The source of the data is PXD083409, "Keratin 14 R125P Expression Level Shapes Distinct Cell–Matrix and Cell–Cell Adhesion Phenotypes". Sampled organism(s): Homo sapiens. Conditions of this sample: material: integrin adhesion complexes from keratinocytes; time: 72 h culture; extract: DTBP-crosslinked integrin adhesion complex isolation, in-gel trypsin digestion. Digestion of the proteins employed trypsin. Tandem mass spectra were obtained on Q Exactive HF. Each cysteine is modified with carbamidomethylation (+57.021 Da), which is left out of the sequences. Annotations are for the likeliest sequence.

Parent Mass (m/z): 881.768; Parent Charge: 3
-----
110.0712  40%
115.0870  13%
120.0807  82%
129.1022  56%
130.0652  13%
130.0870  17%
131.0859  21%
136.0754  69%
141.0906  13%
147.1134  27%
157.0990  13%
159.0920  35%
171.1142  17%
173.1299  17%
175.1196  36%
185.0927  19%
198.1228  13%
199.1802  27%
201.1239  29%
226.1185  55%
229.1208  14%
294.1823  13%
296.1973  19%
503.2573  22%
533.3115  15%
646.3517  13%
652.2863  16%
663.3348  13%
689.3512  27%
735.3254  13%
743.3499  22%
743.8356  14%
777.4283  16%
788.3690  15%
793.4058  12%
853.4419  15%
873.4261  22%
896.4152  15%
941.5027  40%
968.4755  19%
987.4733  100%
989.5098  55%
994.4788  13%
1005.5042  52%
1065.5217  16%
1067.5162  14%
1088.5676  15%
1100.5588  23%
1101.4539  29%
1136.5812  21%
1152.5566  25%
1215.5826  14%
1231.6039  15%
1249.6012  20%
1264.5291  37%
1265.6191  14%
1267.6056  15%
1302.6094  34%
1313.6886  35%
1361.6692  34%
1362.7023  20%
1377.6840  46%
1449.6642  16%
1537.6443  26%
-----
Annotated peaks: 110.0712 (Imm-H) | 120.0807 (Imm-F) | 159.0920 (Imm-W) | 175.1196 (y1) | 503.2573 (y9++) | 533.3115 (y5) | 689.3512 (y12++) | 735.3254 (b7-NH3) | 777.4283 (y7) | 1005.5042 (y9) | 1249.6012 (b12-NH3) | 1377.6840 (y12)
Shortlist: {"GHNGWVTQIATTPQFP(+15.99)DMILSASR": "speculative", "GHNGWVTQIATTPQFPDM(+15.99)ILSASR": "speculative", "GHNGWVTQIATTP(+15.99)QFPDMILSASR": "speculative"}